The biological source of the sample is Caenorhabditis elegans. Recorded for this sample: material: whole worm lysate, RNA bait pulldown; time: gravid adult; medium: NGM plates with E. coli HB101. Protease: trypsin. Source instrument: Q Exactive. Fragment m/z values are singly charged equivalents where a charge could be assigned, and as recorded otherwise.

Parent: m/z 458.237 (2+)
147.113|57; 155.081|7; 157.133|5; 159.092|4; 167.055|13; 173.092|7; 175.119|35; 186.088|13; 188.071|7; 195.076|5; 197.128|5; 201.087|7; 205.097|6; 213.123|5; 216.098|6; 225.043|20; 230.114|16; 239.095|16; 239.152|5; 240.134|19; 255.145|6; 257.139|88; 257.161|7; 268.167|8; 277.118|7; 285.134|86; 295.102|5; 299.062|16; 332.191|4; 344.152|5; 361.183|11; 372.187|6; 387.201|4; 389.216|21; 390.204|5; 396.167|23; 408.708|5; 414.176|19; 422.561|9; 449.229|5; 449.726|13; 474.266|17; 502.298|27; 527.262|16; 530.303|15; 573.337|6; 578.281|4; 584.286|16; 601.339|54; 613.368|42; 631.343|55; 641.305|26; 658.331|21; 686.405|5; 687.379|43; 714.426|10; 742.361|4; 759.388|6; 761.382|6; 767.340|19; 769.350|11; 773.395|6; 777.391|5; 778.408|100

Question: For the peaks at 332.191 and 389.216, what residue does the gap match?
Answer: The two peaks differ by 57.025; this matches glycine (G), residue mass 57.021.

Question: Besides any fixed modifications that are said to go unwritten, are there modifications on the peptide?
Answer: No.

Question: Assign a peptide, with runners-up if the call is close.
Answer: HFELGGQK
Assignment confidence: 99%

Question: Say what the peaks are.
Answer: y1 147.113 | y3 332.191 | y4 389.216 | y5 502.298 | y6 631.343 | y7 778.408 | b2 285.134 | b3 414.176 | b4 527.262 | b5 584.286 | b6 641.305 | b7 769.350 | y2-18 257.161 | y4-17 372.187 | y7-17 761.382 | b3-18 396.167 | a2 257.139 | prec-18(2+) 449.229 | prec-17(2+) 449.726 | GQ internal 186.088 | FE internal 277.118 | FEL internal 390.204

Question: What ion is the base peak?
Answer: m/z 778.408: y7, the last 7 residues (FELGGQK), charge 1+.

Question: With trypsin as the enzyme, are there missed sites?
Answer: Count: 0.

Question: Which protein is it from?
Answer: Large ribosomal subunit protein eL42 (rpl-36A, P48166), residues 89 to 96.

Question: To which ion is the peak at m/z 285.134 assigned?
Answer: It is b2 at m/z 285.134: the first 2 residues (HF), charge 1+.